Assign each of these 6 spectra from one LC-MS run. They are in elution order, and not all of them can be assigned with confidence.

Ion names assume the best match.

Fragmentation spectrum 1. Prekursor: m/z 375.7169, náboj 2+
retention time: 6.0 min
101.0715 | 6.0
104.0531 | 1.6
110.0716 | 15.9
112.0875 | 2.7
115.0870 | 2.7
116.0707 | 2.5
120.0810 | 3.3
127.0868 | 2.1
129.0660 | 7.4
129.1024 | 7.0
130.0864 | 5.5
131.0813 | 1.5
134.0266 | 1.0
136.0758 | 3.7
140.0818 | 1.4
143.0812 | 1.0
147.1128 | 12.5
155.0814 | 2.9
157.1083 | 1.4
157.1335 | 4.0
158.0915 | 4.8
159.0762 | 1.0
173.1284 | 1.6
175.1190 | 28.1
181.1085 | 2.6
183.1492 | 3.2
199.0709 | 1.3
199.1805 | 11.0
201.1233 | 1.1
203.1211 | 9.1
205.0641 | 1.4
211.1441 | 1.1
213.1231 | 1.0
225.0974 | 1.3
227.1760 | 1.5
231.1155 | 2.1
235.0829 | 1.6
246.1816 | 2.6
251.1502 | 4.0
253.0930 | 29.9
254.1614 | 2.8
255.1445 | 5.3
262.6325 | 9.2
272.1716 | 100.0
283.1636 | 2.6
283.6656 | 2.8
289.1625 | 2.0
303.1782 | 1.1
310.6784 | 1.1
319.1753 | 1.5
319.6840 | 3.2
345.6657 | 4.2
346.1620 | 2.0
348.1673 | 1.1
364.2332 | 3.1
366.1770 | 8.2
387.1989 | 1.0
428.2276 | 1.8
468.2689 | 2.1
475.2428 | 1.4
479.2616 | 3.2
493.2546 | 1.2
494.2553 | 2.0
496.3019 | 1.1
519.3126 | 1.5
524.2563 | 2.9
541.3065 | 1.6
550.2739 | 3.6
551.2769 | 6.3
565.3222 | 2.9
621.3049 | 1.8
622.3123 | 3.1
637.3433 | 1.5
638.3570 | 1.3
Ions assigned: no assignments
Suggested sequence: unidentified
Neutral mass: 749.419 Da

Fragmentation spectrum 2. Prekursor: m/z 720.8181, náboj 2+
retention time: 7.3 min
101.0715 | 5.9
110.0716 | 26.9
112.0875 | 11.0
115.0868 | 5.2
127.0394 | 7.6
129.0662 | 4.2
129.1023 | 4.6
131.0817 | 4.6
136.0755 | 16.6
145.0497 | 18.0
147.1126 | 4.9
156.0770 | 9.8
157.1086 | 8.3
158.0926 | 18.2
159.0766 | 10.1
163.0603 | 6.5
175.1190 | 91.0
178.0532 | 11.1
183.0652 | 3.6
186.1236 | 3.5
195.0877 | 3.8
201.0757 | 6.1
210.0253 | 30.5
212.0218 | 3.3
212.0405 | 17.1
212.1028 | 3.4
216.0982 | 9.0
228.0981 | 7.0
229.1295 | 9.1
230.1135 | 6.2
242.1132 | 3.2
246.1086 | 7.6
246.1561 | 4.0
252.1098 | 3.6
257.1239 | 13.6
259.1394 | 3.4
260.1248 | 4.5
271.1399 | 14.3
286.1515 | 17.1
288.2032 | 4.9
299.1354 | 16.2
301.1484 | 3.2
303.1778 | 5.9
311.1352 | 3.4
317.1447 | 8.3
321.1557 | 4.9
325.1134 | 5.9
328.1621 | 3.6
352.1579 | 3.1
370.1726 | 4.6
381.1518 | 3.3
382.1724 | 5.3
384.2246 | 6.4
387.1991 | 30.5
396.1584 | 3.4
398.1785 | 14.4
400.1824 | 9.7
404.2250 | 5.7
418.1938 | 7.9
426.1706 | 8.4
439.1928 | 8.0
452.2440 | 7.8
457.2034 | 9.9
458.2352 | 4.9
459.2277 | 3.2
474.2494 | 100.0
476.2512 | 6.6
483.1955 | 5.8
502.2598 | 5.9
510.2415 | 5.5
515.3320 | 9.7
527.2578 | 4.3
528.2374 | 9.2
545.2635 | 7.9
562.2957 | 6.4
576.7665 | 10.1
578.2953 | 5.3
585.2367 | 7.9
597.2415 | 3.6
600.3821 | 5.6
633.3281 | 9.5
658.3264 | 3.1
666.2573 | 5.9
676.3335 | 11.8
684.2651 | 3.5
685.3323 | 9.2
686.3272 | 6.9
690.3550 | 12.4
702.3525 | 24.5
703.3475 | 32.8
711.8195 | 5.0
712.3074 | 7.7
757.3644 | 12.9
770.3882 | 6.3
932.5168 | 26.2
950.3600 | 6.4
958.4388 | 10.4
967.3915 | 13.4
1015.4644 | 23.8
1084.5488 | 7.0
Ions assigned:
y(1)	175.1190
y(2)	246.1561
y(4)	474.2494
y(7)	757.3644
y(10)	958.4388
y(11)	1015.4644
y(12)^2	576.7665
b(4)	426.1706
b(5)	483.1955
b(7)	597.2415
b(8)	684.2651
b(11)	967.3915
y(1)-H2O	157.1086
y(1)-NH3	158.0926
y(2)-NH3	229.1295
b(8)-H2O	666.2573
b(11)-NH3	950.3600
a(4)	398.1785
prec-H2O^2	711.8195
prec-NH3^2	712.3074
internal GSP	242.1132
internal HGG	252.1098
internal GGSP	299.1354
Imm-H	110.0716
Imm-R-NH3	112.0875
Suggested sequence: SSNHGGGSPADPMAR
Confidence: 0.99
Formula: C56H89N21O22S | Calculated mass: 1439.6212 Da | From protein: MIR domain-containing protein (CHLRE_16g665450v5, A0A2K3CTW4) | Location: 2254-2268 | Neutral mass: 1439.622 Da
Likely co-fragmented peptide: SAGAAGGSLHASASAAR [z=2] - b(2) 159.0766, b(3) 216.0982, y(4) 404.2250, y(6) 562.2957, y(7) 633.3281, y(8) 770.3882, y(12) 1084.5488

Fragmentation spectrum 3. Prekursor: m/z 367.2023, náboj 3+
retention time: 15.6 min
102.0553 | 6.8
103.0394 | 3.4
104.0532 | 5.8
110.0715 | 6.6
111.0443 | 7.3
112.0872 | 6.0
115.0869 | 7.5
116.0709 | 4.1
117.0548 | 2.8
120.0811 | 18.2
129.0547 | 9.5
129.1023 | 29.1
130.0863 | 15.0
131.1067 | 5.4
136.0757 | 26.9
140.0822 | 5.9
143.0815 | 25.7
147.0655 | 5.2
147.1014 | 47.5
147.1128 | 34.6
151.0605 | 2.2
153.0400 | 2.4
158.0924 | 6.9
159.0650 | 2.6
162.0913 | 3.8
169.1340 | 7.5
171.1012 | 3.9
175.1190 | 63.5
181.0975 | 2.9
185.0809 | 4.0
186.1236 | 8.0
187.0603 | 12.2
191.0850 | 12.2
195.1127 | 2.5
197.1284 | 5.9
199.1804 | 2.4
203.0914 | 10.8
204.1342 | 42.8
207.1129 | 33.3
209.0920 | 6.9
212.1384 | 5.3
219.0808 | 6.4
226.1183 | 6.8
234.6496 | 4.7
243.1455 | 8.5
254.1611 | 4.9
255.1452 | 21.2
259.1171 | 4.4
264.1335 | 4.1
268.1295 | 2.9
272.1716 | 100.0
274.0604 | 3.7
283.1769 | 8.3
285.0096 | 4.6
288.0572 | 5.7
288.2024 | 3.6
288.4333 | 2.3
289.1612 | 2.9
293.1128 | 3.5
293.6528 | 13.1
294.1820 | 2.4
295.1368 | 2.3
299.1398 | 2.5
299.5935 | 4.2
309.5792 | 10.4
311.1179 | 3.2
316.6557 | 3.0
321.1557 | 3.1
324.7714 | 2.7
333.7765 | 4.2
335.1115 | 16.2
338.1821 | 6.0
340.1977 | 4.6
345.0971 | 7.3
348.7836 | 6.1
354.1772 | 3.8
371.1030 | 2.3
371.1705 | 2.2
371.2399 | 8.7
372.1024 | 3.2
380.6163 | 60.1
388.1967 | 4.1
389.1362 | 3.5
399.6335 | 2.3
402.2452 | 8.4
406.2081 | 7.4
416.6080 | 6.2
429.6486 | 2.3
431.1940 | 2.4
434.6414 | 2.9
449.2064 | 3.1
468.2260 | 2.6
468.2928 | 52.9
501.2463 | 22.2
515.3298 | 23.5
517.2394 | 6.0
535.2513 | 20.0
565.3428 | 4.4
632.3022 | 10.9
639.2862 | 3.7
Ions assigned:
y(1)	175.1190
y(2)	272.1716
y(3)	371.2399
y(3)^2	186.1236
y(4)	468.2928
y(4)^2	234.6496
y(5)	565.3428
y(5)^2	283.1769
b(2)	243.1455
b(3)	406.2081
b(4)	535.2513
b(4)^2	268.1295
b(5)	632.3022
b(5)^2	316.6557
y(1)-NH3	158.0924
y(2)-H2O	254.1611
y(2)-NH3	255.1452
b(2)-NH3	226.1183
b(3)-H2O	388.1967
b(4)-H2O	517.2394
internal PPV	294.1820
Imm-E	102.0553
Imm-R-NH3	112.0872
Imm-Y	136.0757
Suggested sequence: NKYEPPVPR
Confidence: 0.99
Formula: C50H78N14O14 | Calculated mass: 1098.5822 Da | From protein: Dynein gamma chain, flagellar outer arm (ODA2, Q39575) | Location: 561-569 | Neutral mass: 1098.585 Da

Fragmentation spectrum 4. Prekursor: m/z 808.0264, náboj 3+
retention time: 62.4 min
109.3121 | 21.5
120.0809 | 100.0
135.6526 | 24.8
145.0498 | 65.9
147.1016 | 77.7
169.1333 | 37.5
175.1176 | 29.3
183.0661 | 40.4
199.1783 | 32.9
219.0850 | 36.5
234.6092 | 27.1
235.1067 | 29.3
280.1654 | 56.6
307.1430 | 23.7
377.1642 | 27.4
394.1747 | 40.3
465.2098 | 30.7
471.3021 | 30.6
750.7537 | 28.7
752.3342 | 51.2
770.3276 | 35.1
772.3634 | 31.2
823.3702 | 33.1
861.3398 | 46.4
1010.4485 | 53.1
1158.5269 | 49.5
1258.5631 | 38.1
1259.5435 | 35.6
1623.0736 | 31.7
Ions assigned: no assignments
Suggested sequence: no confident match
Neutral mass: 2421.057 Da

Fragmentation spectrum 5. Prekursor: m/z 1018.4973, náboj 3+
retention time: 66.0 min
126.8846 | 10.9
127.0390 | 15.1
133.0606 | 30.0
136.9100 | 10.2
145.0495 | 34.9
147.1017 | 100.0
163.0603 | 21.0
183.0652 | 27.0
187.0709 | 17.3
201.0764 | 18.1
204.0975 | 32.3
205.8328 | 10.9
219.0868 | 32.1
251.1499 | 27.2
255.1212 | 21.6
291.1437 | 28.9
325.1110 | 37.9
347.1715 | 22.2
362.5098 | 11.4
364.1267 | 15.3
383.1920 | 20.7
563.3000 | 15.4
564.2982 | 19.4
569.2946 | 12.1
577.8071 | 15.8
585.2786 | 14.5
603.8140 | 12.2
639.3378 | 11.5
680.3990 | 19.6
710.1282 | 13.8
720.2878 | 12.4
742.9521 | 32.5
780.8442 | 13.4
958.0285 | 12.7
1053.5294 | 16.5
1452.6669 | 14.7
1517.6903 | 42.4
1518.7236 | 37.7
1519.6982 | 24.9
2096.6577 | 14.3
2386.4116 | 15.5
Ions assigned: no assignments
Suggested sequence: unidentified
Neutral mass: 3052.470 Da

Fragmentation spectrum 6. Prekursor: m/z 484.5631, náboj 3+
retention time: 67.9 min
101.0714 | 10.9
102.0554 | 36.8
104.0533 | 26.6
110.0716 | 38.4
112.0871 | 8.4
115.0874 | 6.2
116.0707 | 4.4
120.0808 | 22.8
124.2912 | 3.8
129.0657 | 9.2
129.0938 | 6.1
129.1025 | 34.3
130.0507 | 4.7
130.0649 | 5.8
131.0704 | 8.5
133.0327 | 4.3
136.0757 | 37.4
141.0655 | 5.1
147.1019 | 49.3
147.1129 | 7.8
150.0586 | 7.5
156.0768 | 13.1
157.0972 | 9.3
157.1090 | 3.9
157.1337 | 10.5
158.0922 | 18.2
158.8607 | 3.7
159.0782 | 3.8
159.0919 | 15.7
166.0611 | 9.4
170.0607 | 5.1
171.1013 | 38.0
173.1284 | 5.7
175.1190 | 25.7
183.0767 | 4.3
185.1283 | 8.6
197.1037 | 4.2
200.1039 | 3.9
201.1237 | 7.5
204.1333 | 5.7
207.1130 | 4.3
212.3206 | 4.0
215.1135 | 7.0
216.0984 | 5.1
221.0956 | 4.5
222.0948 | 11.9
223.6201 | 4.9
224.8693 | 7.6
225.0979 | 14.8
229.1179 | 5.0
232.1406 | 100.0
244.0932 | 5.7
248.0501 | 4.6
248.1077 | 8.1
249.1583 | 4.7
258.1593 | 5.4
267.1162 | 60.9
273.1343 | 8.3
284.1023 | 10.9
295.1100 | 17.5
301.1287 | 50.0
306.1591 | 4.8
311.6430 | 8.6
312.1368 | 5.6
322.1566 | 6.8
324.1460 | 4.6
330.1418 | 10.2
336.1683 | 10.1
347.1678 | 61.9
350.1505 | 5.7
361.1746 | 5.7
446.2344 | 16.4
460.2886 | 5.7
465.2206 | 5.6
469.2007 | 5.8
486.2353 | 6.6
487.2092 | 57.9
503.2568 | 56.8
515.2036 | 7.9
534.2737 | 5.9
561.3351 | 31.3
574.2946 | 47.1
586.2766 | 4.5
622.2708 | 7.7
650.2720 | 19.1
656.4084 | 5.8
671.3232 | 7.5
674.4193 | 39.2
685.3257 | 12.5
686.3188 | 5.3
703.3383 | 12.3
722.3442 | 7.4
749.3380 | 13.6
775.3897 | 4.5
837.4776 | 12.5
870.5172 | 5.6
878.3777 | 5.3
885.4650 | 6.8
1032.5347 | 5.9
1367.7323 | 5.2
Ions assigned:
y(1)	175.1190
y(2)	232.1406
y(3)	347.1678
y(4)	446.2344
y(4)^2	223.6201
y(5)	503.2568
y(6)	574.2946
y(7)	703.3383
b(2)	301.1287
b(3)	487.2092
b(4)	650.2720
b(5)	749.3380
b(6)	878.3777
y(1)-H2O	157.1090
y(1)-NH3	158.0922
y(2)-NH3	215.1135
y(3)-NH3	330.1418
y(5)-NH3	486.2353
y(7)-H2O	685.3257
b(3)-H2O	469.2007
a(2)	273.1343
internal AG-CO	101.0714
internal AG	129.0657
internal GV-CO	129.1025
internal GV	157.0972
internal VE-CO	201.1237
internal VE	229.1179
internal WY-CO	322.1566
internal HW	324.1460
internal WY	350.1505
internal HWYV	586.2766
Imm-E	102.0554
Imm-H	110.0716
Imm-R-NH3	112.0871
Imm-Y	136.0757
Imm-W	159.0919
Suggested sequence: YHWYVEAGVDGR
Confidence: 0.99
Formula: C67H90N18O19 | Calculated mass: 1450.6630 Da | Neutral mass: 1450.667 Da

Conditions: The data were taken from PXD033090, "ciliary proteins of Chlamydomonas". Sample origin: Chlamydomonas reinhardtii. Experimental condition: strain: 21gr (CC-1690, mt+); genotype: wild type; material: cilia. Digested with trypsin. Spectra were recorded on Q Exactive HF using HCD fragmentation.